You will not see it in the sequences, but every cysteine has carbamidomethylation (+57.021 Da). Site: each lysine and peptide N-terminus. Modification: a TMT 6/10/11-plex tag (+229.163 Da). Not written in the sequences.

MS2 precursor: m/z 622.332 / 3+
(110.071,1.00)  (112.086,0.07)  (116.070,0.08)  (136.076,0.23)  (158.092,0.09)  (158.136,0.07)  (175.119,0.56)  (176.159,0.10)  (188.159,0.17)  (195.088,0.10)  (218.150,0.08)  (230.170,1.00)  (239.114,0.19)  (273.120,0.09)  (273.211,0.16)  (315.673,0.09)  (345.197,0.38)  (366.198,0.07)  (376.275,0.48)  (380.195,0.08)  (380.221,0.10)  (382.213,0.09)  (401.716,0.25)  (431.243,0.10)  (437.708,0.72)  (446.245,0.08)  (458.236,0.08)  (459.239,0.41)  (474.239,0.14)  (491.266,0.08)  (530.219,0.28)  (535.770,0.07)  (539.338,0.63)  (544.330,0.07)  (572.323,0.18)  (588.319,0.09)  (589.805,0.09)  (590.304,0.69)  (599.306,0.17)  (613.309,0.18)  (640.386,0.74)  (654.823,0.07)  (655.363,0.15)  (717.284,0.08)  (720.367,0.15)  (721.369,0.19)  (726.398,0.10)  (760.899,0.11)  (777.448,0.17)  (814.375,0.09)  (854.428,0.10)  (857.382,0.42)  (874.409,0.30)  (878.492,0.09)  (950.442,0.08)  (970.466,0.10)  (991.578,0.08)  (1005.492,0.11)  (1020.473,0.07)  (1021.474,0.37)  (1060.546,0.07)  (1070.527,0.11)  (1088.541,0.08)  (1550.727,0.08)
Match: DEREDITHTYK, probability 99%
Mods: only the fixed ones; Intensity explained: 60%; Bond coverage: 10 of 10; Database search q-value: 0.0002; Organism: Homo sapiens; Observed mass: 1863.974 Da; Order not fixed by the main ion series: none
Interpreted peaks: 110.071 is imm(H), 230.170 is intact tag, 640.386 is y3, 437.708 is b5^2+, 539.338 is y2, 376.275 is y1, 857.382 is b5-NH3, 345.197 is b1, 874.409 is b5, 530.219 is int ERED, 136.076 is imm(Y), 239.114 is int TH, 613.309 is b8^2+, 777.448 is y4, 474.239 is b2, 760.899 is y10^2+, 1070.527 is b7-H2O, 380.221 is y4-H2O^2+, 970.466 is b6-NH3, 315.673 is b3^2+, 878.492 is y5, 380.195 is b4^2+, 1088.541 is b7, 446.245 is a2, 991.578 is y6, 535.770 is b7-H2O^2+, 1060.546 is a7, 112.086 is imm(R-NH3), 654.823 is b9-H2O^2+

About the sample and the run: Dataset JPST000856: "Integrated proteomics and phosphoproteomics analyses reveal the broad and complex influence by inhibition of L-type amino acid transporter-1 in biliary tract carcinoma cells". Sample source (organism): Homo sapiens. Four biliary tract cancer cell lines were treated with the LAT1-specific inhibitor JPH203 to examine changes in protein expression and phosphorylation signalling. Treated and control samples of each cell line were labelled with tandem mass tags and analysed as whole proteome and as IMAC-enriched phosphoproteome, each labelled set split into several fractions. Conditions of this sample: strain: KKU-100; material: biliary tract cancer cells; extract: whole proteome. The digesting enzyme was trypsin. The data come from Q Exactive.